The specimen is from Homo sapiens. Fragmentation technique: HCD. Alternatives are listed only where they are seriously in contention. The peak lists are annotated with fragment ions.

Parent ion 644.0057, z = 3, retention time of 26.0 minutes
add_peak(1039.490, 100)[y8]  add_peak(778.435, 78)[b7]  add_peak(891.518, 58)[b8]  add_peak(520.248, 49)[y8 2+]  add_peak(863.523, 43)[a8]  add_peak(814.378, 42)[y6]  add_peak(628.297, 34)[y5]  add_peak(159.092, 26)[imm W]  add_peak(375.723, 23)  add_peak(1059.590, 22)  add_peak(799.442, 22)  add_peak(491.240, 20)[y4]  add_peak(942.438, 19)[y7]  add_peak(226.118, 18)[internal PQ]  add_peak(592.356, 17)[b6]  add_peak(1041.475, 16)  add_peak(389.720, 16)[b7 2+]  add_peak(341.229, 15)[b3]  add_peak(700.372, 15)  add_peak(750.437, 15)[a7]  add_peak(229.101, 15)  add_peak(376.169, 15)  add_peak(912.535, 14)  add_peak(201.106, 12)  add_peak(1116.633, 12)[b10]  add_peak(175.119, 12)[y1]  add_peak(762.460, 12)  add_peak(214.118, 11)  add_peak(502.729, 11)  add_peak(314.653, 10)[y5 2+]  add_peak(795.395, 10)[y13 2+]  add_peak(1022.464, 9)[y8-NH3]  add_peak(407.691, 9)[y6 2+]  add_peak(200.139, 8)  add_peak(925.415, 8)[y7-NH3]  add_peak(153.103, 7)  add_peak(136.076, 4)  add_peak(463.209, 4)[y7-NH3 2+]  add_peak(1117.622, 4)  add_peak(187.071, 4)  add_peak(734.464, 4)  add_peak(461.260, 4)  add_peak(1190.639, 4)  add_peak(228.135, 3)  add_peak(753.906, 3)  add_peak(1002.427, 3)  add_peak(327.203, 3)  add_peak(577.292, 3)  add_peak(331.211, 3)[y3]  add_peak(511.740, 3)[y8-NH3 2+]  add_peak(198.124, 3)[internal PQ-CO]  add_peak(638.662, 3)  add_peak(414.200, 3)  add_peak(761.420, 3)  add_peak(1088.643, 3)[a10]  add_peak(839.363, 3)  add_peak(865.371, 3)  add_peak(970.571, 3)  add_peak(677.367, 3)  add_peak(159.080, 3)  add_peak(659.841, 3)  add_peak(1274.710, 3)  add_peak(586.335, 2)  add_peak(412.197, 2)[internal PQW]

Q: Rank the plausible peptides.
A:
  ALRPPGWLPQWHC[Carbamidomethyl]GVR: 99%

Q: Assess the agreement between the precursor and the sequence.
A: Expected m/z 644.0054; deviation +0.4 ppm.

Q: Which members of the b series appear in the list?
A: b3, b6, b7, b8 and b10.